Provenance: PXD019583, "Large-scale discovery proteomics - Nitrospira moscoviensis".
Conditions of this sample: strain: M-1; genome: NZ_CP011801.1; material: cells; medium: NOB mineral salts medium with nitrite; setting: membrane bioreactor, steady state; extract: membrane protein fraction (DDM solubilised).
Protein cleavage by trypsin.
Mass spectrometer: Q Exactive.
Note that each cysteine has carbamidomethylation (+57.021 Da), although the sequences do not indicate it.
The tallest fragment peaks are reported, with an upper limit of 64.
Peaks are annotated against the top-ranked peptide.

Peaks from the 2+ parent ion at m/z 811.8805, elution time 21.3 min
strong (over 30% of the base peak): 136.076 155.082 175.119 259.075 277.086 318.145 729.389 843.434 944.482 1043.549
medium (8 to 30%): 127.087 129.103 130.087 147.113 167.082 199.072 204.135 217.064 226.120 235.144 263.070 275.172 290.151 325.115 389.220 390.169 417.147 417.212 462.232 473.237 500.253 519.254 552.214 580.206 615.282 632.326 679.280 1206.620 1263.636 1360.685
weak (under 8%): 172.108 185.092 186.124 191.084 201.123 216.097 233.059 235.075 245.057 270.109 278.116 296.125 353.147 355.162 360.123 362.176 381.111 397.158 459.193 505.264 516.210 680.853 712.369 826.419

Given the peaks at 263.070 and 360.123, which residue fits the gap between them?
Subtraction gives 97.053, which matches the residue mass of proline (P) (97.053).

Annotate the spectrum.
| m/z | ion |
|---|---|
| 175.119 | y1+ |
| 462.232 | y4+ |
| 519.254 | y5+ |
| 729.389 | y7+ |
| 843.434 | y8+ |
| 944.482 | y9+ |
| 1043.549 | y10+ |
| 1206.620 | y11+ |
| 1263.636 | y12+ |
| 1360.685 | y13+ |
| 680.853 | y13++ |
| 263.070 | b2+ |
| 360.123 | b3+ |
| 417.147 | b4+ |
| 580.206 | b5+ |
| 679.280 | b6+ |
| 712.369 | y7-NH3+ |
| 199.072 | b2-CH4SO+ |
| 245.057 | b2-H2O+ |
| 296.125 | b3-CH4SO+ |
| 353.147 | b4-CH4SO+ |
| 516.210 | b5-CH4SO+ |
| 615.282 | b6-CH4SO+ |
| 235.075 | a2+ |
| 552.214 | a5+ |
| 127.087 | internal PG-CO |
| 155.082 | internal PG |
| 201.123 | internal VT |
| 216.097 | internal TN |
| 270.109 | internal DPG |
| 318.145 | internal PGY |
| 417.212 | internal PGYV |
| 136.076 | Y immonium |

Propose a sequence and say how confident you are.
M(ox)DPGYVTNPIGSAER
ID confidence: firm

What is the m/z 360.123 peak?
That peak, m/z 360.123, is b3+: the first 3 residues (MDP), charge 1+.

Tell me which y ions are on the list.
y1, y4, y5, y7, y8, y9, y10, y11, y12 and y13.

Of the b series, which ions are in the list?
b2, b3, b4, b5 and b6.